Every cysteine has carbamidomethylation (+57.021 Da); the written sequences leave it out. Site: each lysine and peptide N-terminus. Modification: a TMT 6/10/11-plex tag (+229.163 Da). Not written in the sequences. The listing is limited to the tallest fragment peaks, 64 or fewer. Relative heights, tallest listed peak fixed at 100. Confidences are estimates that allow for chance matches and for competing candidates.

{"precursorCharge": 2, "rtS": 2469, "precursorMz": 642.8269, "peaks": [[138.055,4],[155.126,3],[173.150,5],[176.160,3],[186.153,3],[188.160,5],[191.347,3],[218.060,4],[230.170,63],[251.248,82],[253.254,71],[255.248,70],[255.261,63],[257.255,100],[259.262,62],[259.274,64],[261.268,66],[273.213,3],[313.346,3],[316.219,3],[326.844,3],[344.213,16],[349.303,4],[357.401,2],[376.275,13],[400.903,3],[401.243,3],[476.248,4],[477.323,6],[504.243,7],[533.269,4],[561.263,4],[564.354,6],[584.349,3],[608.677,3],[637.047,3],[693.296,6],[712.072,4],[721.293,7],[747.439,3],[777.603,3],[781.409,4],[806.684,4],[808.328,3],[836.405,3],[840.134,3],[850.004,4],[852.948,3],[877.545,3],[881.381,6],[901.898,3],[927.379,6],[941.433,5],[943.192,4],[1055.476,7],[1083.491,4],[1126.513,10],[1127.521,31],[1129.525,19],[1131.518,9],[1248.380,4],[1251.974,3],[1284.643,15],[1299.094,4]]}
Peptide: NCGCSTK (good, 90%)
Formula: C45[13C]8H91N13[15N]2O17S2
Monoisotopic mass: 1283.6368 Da
Mass error: +1.9 ppm
Intensity explained: 18%
Taxon: Mytilus galloprovincialis
Order not shown by the fragments: none
Peaks accounted for:
376.275: y1
477.323: y2
564.354: y3
781.409: y5
941.433: y6
344.213: b1
504.243: b2
561.263: b3
721.293: b4
808.328: b5
316.219: a1
476.248: a2
533.269: a3
693.296: a4
1284.643: parent
230.170: tag ion

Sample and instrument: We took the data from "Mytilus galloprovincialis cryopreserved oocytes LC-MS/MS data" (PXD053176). The biological material was derived from Mytilus galloprovincialis. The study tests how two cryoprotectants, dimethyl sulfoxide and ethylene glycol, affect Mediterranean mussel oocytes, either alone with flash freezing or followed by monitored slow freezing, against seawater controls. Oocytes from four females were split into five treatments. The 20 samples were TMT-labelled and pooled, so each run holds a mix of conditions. Conditions of this sample: material: oocytes; multiplexed conditions: seawater control, DMSO 1.5 M, ethylene glycol 1.5 M, each cryoprotectant with flash freezing or monitored slow freezing; fraction: 4. Digestion: trypsin. Source instrument: LTQ Orbitrap Elite.